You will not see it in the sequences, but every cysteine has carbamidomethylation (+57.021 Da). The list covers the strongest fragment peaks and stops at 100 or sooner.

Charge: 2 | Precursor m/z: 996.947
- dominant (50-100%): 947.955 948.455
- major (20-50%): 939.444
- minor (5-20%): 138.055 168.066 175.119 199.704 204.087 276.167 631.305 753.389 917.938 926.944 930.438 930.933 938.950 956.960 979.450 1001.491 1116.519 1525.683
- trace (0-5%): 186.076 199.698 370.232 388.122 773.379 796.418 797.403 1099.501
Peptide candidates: {"GRRPS[+79.9663]QDDVEAAPEETR": "90%"}
Mods: phosphorylation on S5; Monoisotopic mass: 1991.8698 Da; Intensity explained: 56%; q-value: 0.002; Protein: ATP-dependent DNA helicase Q4 (RECQL4, O94761); Protein positions: 23-39; Species: Homo sapiens; Neutral mass: 1991.879 Da; Order not fixed by the main ion series: G1-R3, P4-D7, V9-E10, P13-E15
Labelled peaks: 175.119: y1, 276.167: y2, 631.305: y5, 773.379: y7, 1001.491: y9, 1116.519: y10, 370.232: b3, 1099.501: y10-NH3, 1525.683: y14-H3PO4, 947.955: parent-H3PO4++, 948.455: parent-H3PO4++ isotope

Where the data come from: Species: Homo sapiens. The sample: strain: U2OS; material: cells; genotype: stable HA-RelA expression; treatment: etoposide; dose: 50 µM; time: 60 min; medium: DMEM with 10% FBS; extract: anti-HA RelA immunoprecipitation, TiO2 phosphopeptide enrichment. The protein sample was treated with trypsin for digestion. The fragmentation method was HCD, and the measurements were made on Q Exactive HF.